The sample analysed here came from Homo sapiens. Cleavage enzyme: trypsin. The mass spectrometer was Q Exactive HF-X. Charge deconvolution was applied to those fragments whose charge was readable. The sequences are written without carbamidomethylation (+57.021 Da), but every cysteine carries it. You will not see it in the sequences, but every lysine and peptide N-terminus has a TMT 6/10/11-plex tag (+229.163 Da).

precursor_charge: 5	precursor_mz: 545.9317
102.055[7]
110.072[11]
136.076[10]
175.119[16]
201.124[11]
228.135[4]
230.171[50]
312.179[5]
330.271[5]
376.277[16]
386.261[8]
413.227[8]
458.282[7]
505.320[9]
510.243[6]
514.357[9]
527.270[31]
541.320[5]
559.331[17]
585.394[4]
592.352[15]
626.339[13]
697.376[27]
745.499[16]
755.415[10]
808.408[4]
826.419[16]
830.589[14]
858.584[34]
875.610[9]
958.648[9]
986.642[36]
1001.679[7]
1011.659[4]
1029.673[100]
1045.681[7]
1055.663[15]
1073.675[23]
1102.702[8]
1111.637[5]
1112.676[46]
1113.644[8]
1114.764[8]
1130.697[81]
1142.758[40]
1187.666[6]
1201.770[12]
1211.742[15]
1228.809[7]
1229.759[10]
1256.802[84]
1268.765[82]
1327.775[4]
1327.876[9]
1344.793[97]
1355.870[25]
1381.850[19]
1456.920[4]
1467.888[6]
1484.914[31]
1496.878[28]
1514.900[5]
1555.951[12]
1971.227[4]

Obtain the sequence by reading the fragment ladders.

Given a precursor m/z of 545.9317 and a charge of 5+, the neutral mass equals 2724.622 Da.

y series, reading in from the C-terminus, initial value water plus a proton (19.018):
y1 376.277: +357.259 = K(+229.16)
y2 505.320: +129.043 = E
y3 592.352: +87.032 = S
y4 755.415: +163.063 = Y
y5 1112.676: +357.261 = K(+229.16)
y6 1211.742: +99.066 = V
y7 1268.765: +57.023 = G
y8 1381.850: +113.085 = L/I
y9 1496.878: +115.028 = D
Taking the last y ion from MH+ leaves 1228.75 = a gap, left open

b series read N-terminus first; origin at a proton (1.007):
b 745.499: +744.492 = a gap, left open
b 858.584: +113.085 = L/I
b 986.642: +128.058 = Q
b 1073.675: +87.033 = S
b 1130.697: +57.022 = G
b 1229.759: +99.062 = V
b 1344.793: +115.034 = D
b 1514.900: +170.107 = possibly A + V, or G + L/I
b 1971.227: +456.327 = possibly K(+229.16) + V

These steps get as far as [744.492]LQSGVDLGVKYSEK, leaving the gaps open. Any L could be I.

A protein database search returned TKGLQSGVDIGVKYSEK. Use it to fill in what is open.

744.492 = (+229.16)-TK(+229.16)G (calculated 744.490)
The peptide's calculated mass is 2724.620 Da.

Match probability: 99%
Identified fragments: y1 = 376.277, y2 = 505.320, y3 = 592.352, y4 = 755.415, y5 = 1112.676, y6 = 1211.742, y7 = 1268.765, y8 = 1381.850, y9 = 1496.878, b3 = 745.499, b4 = 858.584, b5 = 986.642, b6 = 1073.675, b7 = 1130.697, b8 = 1229.759, b9 = 1344.793, b11 = 1514.900, b13 = 1971.227, b6-H2O = 1055.663, b9-NH3 = 1327.775, a4 = 830.589, a5 = 958.648, a6 = 1045.681, a7 = 1102.702, a8 = 1201.770, int GVK = 514.357, imm. E = 102.055, imm. Y = 136.076, whole tag = 230.171